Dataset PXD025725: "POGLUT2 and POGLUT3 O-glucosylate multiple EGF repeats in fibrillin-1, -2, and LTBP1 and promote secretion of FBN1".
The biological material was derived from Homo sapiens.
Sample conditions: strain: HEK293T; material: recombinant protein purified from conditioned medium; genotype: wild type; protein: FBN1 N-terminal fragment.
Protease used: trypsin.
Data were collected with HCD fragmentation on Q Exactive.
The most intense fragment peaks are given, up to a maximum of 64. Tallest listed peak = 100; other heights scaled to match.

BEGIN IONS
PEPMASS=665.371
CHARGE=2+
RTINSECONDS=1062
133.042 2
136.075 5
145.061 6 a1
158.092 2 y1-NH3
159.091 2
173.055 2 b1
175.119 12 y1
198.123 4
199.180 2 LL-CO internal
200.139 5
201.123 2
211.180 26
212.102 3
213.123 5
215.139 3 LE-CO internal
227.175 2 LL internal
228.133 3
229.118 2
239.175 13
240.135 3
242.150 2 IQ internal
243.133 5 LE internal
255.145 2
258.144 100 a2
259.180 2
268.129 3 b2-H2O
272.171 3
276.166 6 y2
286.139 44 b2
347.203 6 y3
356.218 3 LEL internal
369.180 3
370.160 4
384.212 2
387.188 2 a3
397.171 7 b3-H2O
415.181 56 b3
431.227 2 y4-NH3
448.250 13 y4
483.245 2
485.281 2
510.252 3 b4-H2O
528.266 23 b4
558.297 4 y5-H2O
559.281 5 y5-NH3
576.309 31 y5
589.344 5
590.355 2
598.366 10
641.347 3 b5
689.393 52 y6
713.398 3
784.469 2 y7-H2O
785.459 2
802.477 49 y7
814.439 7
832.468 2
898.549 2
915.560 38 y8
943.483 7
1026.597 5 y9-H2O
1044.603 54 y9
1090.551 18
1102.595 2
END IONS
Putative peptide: (cam)-DLELLIQTATR
Reliability: fair
Close rivals: D(cam)LELLIQTATR - speculative
Protein match: Nucleobindin-1 (NUCB1, Q02818) | Residues: 153-163 | Taxon: Homo sapiens